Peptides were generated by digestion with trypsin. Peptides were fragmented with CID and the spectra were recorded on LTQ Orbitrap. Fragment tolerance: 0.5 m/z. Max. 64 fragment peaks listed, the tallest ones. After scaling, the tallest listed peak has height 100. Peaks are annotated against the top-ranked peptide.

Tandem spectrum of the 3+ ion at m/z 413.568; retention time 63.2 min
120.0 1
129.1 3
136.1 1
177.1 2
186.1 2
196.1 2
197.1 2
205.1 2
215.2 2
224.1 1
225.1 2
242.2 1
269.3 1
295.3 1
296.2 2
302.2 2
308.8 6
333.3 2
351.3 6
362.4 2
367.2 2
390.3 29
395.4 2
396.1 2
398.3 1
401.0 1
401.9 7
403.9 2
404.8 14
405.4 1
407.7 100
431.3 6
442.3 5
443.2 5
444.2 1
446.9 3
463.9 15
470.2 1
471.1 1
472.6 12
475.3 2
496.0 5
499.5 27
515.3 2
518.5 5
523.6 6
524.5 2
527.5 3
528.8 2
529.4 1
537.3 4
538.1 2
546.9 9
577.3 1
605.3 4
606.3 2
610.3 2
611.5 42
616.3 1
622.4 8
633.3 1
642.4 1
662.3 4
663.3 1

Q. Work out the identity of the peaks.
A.
- y1-H2O, 129.1
- b3-NH3, 296.2
- y7^2, 308.8
- y8^2, 390.3
- b7^2, 404.8
- parent-H2O^3, 407.7
- y5, 431.3
- b4-H2O, 442.3
- b4-NH3, 443.2
- b4-NH3 isotope, 444.2
- y9^2, 463.9
- y10^2, 499.5
- b11^2, 546.9
- b5-H2O, 605.3
- b6-H2O, 662.3
- b6-H2O isotope, 663.3

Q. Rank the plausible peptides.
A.
* QIAFYGKGGIGK 0.99